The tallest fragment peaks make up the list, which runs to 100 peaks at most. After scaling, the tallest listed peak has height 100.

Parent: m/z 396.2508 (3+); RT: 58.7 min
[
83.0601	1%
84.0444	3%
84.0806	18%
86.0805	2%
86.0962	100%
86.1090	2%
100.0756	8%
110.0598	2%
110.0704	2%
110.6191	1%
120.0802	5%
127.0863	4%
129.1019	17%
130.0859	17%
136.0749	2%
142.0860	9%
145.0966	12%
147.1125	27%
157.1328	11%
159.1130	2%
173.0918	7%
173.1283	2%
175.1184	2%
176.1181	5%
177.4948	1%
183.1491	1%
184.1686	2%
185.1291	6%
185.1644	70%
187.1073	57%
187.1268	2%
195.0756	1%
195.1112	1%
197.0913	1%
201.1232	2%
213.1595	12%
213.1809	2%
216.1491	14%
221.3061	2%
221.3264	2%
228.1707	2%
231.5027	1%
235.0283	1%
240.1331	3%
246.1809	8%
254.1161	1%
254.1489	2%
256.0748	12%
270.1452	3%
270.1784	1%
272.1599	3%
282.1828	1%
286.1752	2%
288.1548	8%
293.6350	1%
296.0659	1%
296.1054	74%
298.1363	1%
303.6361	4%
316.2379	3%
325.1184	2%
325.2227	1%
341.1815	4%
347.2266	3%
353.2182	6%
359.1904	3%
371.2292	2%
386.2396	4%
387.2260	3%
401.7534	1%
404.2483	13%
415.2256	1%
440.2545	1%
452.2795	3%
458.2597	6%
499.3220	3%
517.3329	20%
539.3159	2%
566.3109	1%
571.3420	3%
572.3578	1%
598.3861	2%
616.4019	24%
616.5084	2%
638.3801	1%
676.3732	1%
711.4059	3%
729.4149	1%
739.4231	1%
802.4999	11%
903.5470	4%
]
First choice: VIATK[Carboxymethyl]VLGTVK, 0.35; or VLATK[Carboxymethyl]VLGTVK, 0.35
These differ only by I and L, which have the same mass.
Precursor neutral mass: 1185.731 Da
Assigned peaks, taking the likeliest candidate: immonium L/I at 86.0962, a2 at 185.1644, y1 at 147.1125, y6 at 616.4019, y5 at 517.3329, immonium K-NH3 at 84.0806, y1-NH3 at 130.0859, y1-H2O at 129.1019, y4 at 404.2483, int AT-CO at 145.0966, b2 at 213.1595, y7 at 802.4999, int IA-CO at 157.1328, int TK[Carboxymethyl] at 288.1548, y2 at 246.1809, int AT at 173.0918, int IA at 185.1291, int ATK[Carboxymethyl]V at 458.2597, y8 at 903.5470, y4-H2O at 386.2396, int ATK[Carboxymethyl]-H2O at 341.1815, y4-NH3 at 387.2260, int ATK[Carboxymethyl] at 359.1904, int TK[Carboxymethyl]-H2O at 270.1452, int LGT at 272.1599, b5 at 571.3420, y8++ at 452.2795, y3 at 347.2266, y5-H2O at 499.3220, int LGT-H2O at 254.1489, int TV-CO at 173.1283, int TV at 201.1232, y6-H2O at 598.3861, y2-H2O at 228.1707, int VLGT at 371.2292, b5++ at 286.1752, y7++ at 401.7534, int VLG at 270.1784

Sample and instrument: The study's record names Caenorhabditis elegans and Homo sapiens. enzyme=trypsin. The fragmentation method was HCD, and the measurements were made on Q Exactive HF.